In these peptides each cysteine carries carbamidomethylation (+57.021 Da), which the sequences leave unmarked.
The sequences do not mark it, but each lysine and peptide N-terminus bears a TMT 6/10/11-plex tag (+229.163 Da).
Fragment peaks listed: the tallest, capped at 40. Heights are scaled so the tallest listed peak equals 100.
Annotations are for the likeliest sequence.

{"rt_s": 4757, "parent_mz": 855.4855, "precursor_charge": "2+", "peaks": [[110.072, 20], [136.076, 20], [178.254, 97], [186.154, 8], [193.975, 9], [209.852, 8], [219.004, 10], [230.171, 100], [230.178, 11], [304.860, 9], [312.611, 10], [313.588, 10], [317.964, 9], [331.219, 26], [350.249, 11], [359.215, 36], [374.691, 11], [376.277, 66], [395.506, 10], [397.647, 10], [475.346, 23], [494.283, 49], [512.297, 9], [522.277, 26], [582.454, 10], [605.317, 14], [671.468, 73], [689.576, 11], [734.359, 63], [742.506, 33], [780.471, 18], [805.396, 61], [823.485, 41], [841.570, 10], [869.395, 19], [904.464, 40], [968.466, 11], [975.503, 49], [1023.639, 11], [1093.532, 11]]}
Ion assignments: {"136.076": "Imm-Y", "230.171": "intact tag", "331.219": "a1+", "359.215": "b1+", "376.277": "y1+", "475.346": "y2+", "494.283": "a2+", "522.277": "b2+", "605.317": "b3-CH4SO+", "671.468": "y4+", "734.359": "b4-CH4SO+", "742.506": "y5+", "805.396": "b5-CH4SO+", "823.485": "p-CH4SO++", "841.570": "y6+", "869.395": "b5+", "904.464": "b6-CH4SO+", "968.466": "b6+", "975.503": "b7-CH4SO+", "1023.639": "y8-H2O+"}
Candidate: EYM[+15.9949]EAVAPVVK [99%]
Formula: C72[13C]8H130N14[15N]2O22S
Calculated mass: 1708.9475 Da
Matched intensity: 72%
Backbone bonds with an ion: 7 of 10
Protein: 4-hydroxy-2-oxovalerate aldolase (Dhaf_1245, B8G187)
Observed mass: 1708.956 Da
Stretches of unproven order: M3-A5, P8-V9

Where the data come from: The sample was obtained from Desulfitobacterium hafniense DCB-2. The sample: strain: DCB-2; material: cells; extract: OFF-Gel peptide fraction; fraction: 02. The digest was prepared with trypsin. Fragment spectra were generated by HCD and measured on Orbitrap Fusion Lumos.